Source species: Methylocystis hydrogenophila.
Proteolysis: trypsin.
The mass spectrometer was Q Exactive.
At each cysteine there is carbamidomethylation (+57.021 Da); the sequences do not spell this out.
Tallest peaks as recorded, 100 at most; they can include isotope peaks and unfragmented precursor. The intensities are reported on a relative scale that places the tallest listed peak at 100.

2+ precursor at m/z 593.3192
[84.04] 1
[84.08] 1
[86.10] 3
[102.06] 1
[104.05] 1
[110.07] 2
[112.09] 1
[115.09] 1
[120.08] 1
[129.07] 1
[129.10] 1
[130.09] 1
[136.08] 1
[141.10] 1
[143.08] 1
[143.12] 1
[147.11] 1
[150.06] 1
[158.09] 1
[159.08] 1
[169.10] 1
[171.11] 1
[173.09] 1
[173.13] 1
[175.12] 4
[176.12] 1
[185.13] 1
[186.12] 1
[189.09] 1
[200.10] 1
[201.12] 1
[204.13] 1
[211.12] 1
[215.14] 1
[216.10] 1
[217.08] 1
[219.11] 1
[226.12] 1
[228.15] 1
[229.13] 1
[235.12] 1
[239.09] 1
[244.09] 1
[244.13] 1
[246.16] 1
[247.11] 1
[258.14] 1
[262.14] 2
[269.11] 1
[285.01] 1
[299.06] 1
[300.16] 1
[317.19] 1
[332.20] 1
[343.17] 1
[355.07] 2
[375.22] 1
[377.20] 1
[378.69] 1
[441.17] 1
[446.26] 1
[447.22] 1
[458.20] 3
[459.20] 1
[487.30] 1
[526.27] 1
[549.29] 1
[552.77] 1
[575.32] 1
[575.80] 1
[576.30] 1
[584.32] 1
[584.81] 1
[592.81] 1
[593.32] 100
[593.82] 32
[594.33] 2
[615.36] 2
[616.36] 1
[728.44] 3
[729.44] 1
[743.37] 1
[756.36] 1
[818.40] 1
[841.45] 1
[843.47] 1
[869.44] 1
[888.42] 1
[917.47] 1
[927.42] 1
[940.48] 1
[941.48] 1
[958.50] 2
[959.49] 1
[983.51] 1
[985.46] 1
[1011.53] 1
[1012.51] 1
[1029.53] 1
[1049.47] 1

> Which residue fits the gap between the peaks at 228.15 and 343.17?
The two peaks differ by 115.02; this matches aspartate (D), residue mass 115.03.

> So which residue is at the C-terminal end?
Arginine, symbol R.

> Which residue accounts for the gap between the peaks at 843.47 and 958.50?
The residue mass of aspartate (D) is 115.03, which matches the gap of 115.03.

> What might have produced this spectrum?
ARDDIGAGIAAR
ID confidence: 85%
Lower-ranked matches: ARDDIGAGLAAR (10%)

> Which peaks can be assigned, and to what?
{"593.32": "precursor^2+", "593.82": "precursor^2+ M+1", "175.12": "y(1)", "86.10": "immonium L/I", "458.20": "b(4)", "728.44": "y(8)", "615.36": "y(7)", "958.50": "y(10)", "594.33": "precursor^2+ M+2", "211.12": "b(2)-17", "584.32": "precursor-18^2+", "940.48": "b(10)", "729.44": "y(8) M+1", "158.09": "y(1)-17", "756.36": "b(8)", "1011.53": "b(11)", "246.16": "y(2)", "343.17": "b(3)", "441.17": "b(4)-17", "843.47": "y(9)", "869.44": "b(9)", "549.29": "y(11)-17^2+", "112.09": "immonium R-17", "228.15": "b(2)", "584.81": "precursor-17^2+", "229.13": "y(2)-17", "115.09": "internal AA-28", "300.16": "y(3)-17", "378.69": "b(8)^2+", "487.30": "y(5)", "129.07": "internal GA", "459.20": "b(4) M+1", "143.08": "internal AA", "171.11": "internal IG", "143.12": "internal IG-28", "616.36": "y(7) M+1", "317.19": "y(3)", "841.45": "a(9)", "176.12": "y(1) M+1", "941.48": "b(10) M+1", "185.13": "internal IA"}

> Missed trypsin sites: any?
The count is 1, after R2.

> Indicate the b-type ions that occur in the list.
b2, b3, b4, b8, b9, b10 and b11.